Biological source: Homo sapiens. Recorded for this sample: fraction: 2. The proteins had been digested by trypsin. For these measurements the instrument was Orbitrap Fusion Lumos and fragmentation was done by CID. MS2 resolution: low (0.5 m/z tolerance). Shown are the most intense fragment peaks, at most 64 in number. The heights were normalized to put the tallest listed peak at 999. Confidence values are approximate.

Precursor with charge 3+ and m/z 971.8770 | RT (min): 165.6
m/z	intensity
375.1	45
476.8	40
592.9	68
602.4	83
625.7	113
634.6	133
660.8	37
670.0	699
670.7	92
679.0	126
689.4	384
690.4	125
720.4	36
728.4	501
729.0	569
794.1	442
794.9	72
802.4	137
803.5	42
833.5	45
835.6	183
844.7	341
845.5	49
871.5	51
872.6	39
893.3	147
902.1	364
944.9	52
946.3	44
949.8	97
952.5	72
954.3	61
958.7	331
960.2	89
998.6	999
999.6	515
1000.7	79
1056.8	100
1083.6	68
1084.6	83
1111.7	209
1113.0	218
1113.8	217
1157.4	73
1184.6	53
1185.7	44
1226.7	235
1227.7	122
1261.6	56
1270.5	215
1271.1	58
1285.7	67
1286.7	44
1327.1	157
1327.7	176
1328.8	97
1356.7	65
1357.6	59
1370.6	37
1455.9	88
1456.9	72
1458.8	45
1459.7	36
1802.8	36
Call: [TMT6plex]-AVEGPSTVLTTAVMTDLPVISNILSR 99%
Calculated monoisotopic mass: 2912.6095 Da | Error: -0.1 ppm | Matched intensity: 69% | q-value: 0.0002 | Protein match: Protein MON2 homolog (MON2, Q7Z3U7)
Explained peaks:
  998.6 y9
  999.6 y9 13C
  728.4 b13++
  794.1 b14++
  689.4 y6
  902.1 b16++
  844.7 b15++
  958.7 b17++
  1226.7 y11
  1113.0 b20++
  1270.5 b23++
  1111.7 y10
  835.6 b15-H2O++
  1327.7 y12
  1327.1 b24++
  802.4 y7
  679.0 b12++
  690.4 y6 13C
  1227.7 y11 13C
  1056.8 b19++
  949.8 b17-H2O++
  1328.8 y12 13C
  1455.9 b13
  602.4 y5
  952.5 b8-H2O
  1456.9 b13 13C
  1083.6 b9
  1285.7 b11
  1356.7 b12
  1357.6 b12 13C
  871.5 b7
  375.1 y3
  1458.8 y13
  1286.7 b11 13C
  803.5 y7 13C
  1459.7 y13 13C
  1802.8 b16